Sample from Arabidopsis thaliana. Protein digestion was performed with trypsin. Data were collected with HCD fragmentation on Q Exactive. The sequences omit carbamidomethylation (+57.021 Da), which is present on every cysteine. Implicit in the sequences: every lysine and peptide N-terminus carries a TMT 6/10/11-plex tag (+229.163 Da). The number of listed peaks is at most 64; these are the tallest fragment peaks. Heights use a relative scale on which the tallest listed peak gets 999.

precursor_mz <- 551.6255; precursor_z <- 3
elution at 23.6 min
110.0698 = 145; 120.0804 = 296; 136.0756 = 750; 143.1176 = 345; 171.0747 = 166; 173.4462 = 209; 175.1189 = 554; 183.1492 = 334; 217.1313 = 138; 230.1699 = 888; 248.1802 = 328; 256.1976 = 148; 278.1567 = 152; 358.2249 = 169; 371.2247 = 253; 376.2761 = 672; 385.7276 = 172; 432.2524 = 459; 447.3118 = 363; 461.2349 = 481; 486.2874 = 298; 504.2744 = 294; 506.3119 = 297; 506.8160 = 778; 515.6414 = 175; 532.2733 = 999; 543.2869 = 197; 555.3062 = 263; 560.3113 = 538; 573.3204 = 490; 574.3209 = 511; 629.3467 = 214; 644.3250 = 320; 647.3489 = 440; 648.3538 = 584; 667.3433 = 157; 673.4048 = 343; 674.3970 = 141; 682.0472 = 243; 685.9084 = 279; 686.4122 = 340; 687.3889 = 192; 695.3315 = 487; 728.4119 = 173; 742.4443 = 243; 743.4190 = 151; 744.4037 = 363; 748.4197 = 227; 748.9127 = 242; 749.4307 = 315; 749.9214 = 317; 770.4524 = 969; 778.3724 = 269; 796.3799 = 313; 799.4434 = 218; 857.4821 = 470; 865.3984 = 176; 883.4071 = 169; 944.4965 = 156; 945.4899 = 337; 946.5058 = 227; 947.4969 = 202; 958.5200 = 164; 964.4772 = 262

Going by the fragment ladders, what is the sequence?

Precursor: m/z 551.6255; charge: 3+; neutral mass: 1651.855 Da.

y ladder (C-terminus first), start = water + proton (19.018):
y1 175.1189: +156.1011 = R
y(n) 432.2524: +257.1335 = a gap, perhaps A + W, or R + T
y(n) 560.3113: +128.0589 = Q
y(n) 673.4048: +113.0935 = L/I
y(n) 770.4524: +97.0476 = P
y(n) 857.4821: +87.0297 = S
y(n) 958.5200: +101.0379 = T
Gap from the last y ion to MH+: 694.34 = a gap that this step does not resolve

b series, N-terminal end first, starting from the mass of a proton (1.007):
b2 461.2349: +460.2276 = a gap, perhaps A + C(+57.02), after taking off the terminal +229.16
b3 532.2733: +71.0384 = A
b4 695.3315: +163.0582 = Y
b5 796.3799: +101.0484 = T
b6 883.4071: +87.0272 = S

Result: [gap 460.2276]AYTSPLQ[gap 257.1335]R, incomplete where a mass is shown. Any L could be I.

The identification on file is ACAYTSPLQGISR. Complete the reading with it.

460.2276 = (tmt)-AC(cam) (calculated 460.231)
257.1335 = GIS (calculated 257.138)
Whole peptide: calculated 1651.855 Da, measured 1651.855.

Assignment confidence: confident, 99%
Peaks accounted for:
532.2733 → b3
770.4524 → y7
230.1699 → tag ion
136.0756 → imm. Y
175.1189 → y1
560.3113 → y5
695.3315 → b4
461.2349 → b2
857.4821 → y8
432.2524 → y4
673.4048 → y6
796.3799 → b5
504.2744 → a3
778.3724 → b5-H2O
543.2869 → y5-NH3
865.3984 → b6-H2O
385.7276 → y7++
883.4071 → b6
958.5200 → y9
667.3433 → a4